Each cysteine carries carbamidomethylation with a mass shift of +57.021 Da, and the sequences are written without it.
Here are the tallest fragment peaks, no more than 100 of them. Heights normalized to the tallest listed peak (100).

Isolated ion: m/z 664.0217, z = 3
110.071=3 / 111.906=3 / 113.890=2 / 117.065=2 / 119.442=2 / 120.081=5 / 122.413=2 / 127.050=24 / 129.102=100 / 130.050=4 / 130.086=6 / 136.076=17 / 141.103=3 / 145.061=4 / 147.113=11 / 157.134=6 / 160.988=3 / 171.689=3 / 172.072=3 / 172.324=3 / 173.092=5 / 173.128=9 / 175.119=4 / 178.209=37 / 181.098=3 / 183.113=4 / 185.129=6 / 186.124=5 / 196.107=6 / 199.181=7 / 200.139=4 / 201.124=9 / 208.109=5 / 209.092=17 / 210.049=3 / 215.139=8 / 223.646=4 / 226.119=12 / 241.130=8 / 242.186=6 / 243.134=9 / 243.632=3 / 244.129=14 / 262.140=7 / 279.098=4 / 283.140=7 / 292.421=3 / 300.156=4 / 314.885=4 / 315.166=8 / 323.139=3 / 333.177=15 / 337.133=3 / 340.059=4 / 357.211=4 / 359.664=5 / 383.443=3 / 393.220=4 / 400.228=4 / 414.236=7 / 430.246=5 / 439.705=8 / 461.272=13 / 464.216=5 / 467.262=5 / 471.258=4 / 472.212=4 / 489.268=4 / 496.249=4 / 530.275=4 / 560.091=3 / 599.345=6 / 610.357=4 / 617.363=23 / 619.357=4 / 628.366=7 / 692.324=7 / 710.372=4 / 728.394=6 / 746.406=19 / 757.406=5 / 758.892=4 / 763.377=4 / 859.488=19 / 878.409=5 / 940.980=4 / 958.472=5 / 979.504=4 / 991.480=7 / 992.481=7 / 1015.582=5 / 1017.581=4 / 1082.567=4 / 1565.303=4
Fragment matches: none made
Best hit: unassigned
Neutral mass: 1989.043 Da

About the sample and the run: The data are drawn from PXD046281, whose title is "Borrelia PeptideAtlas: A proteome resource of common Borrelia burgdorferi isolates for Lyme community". The sample comes from Borreliella burgdorferi. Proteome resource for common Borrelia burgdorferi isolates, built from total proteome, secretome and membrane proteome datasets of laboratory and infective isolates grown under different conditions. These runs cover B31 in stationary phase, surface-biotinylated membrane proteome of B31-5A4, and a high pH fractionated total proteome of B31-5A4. Recorded for this sample: run type: fraction series; strain: B31-5A4; extract: total proteome, high pH reversed-phase fractionation; fraction: fraction 6.